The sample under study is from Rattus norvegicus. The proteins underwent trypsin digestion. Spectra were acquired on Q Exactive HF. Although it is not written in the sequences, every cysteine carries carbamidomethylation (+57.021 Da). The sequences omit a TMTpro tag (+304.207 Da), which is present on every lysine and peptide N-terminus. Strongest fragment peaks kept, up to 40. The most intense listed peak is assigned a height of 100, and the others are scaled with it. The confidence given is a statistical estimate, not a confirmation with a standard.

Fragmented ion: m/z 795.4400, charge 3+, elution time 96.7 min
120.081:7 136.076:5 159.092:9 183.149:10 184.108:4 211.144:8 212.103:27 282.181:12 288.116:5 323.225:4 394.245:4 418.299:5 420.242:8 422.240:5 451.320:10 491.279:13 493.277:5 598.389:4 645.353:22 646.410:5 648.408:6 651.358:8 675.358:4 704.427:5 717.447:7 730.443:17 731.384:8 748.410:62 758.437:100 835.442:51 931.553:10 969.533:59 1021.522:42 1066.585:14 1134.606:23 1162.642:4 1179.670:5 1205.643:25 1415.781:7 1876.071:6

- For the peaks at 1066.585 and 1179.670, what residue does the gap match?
  The step is 113.085; leucine or isoleucine (L/I) has residue mass 113.084 and matches it.

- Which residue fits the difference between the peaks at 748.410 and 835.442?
  For a gap of 87.032, the match is serine (S), with residue mass 87.032.

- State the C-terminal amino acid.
  R, that is, arginine.

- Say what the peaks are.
  758.437,b5
748.410,y7
969.533,b7
835.442,y8
1021.522,y9
212.103,int. PN
1205.643,y11
1134.606,y10
645.353,b4
730.443,a5
1066.585,b8
491.279,b2
282.181,int. PLA
183.149,int. LP-CO
159.092,Imm-W
731.384,y7-NH3
651.358,y6
420.242,b1
211.144,int. LP
1415.781,y13
493.277,int. PNPLA
1179.670,b9
422.240,int. LPNP
1162.642,b9-NH3
184.108,int. PN-CO

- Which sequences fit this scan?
  DAPGLPNPLALWSPPQGPPR
Confidence: very high

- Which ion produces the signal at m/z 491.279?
  Peak m/z 491.279 -> b2: the first 2 residues (DA), charge 1+.